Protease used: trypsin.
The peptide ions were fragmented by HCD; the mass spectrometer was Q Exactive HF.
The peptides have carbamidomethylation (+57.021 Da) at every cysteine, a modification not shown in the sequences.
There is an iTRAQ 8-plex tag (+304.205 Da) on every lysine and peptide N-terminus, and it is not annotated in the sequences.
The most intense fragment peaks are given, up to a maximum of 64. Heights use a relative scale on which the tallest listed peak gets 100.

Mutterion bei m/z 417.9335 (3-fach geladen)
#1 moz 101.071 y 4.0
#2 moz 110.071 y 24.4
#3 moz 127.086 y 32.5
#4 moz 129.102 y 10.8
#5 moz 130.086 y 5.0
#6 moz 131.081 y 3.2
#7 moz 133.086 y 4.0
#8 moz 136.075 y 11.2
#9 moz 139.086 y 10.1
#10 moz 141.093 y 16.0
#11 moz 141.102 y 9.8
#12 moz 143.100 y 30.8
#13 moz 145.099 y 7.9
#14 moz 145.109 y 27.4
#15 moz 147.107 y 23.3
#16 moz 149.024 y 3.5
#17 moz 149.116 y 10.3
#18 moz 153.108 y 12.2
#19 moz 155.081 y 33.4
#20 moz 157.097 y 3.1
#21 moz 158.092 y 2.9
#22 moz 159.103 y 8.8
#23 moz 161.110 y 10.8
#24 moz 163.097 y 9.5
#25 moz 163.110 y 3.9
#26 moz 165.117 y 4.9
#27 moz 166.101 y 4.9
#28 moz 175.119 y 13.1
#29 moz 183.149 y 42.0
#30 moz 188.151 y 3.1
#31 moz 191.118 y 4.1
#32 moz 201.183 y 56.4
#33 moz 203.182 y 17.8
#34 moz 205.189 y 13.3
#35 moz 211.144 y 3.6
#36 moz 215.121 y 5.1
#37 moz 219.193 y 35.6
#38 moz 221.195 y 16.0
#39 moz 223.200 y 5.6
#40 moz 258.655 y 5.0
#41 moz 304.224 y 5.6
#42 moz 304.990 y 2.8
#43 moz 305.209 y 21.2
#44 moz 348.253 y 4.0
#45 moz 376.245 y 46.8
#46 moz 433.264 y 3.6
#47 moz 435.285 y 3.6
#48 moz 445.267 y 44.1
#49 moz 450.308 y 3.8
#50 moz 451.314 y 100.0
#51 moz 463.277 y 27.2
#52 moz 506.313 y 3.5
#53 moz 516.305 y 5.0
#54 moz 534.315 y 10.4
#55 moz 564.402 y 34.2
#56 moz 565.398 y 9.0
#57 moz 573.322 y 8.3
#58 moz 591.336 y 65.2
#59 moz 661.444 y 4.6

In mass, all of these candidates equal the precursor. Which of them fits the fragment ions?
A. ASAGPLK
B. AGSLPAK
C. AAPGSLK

A - ASAGPLK.

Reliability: high
Marked peaks: 305.209: tag ion | 348.253: a1 | 376.245: b1 | 435.285: a2 | 445.267: b2-18 | 451.314: y1 | 463.277: b2 | 506.313: a3 | 516.305: b3-18 | 534.315: b3 | 564.402: y2 | 573.322: b4-18 | 591.336: b4 | 661.444: y3